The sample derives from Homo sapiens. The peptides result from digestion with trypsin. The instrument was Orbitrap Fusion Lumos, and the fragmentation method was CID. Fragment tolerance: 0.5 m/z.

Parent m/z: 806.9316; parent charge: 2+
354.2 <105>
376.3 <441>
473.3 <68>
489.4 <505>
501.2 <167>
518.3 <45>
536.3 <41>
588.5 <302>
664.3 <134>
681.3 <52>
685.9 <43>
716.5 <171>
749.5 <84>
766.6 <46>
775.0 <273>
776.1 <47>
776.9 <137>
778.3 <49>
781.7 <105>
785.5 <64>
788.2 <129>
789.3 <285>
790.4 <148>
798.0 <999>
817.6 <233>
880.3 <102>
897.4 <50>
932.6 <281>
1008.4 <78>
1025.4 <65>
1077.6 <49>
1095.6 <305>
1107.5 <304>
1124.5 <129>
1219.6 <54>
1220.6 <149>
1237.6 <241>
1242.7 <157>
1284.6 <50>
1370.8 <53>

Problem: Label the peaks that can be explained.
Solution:
- y1 +K[+229.1629], 376.3
- y2 +I, 489.4
- y3 +V, 588.5
- y4 +Q, 716.5
- y5 +T, 817.6
- y6 +D, 932.6
- y7 +Y, 1095.6
- y8 +F, 1242.7
- y9 +Q, 1370.8
- y9²⁺, 685.9
- b4, 518.3
- b5 +Y, 681.3
- b7 +DT, 897.4
- b8 +Q, 1025.4
- b9 +V, 1124.5
- b10 +I, 1237.6
- y7-H2O, 1077.6
- b3-NH3, 354.2
- b4-NH3, 501.2
- b5-NH3, 664.3
- b6-H2O, 778.3
- b7-NH3, 880.3
- b8-NH3, 1008.4
- b9-NH3, 1107.5
- b10-H2O, 1219.6
- b10-NH3, 1220.6
- p-H2O²⁺, 798.0

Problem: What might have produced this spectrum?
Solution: QNQFYDTQVIK[+229.1629]
Estimated confidence: confident, 99%

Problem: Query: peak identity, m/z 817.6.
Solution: It is y5 at m/z 817.6: the last 5 residues (TQVIK), charge 1+.

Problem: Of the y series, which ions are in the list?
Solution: y1, y2, y3, y4, y5, y6, y7, y8 and y9.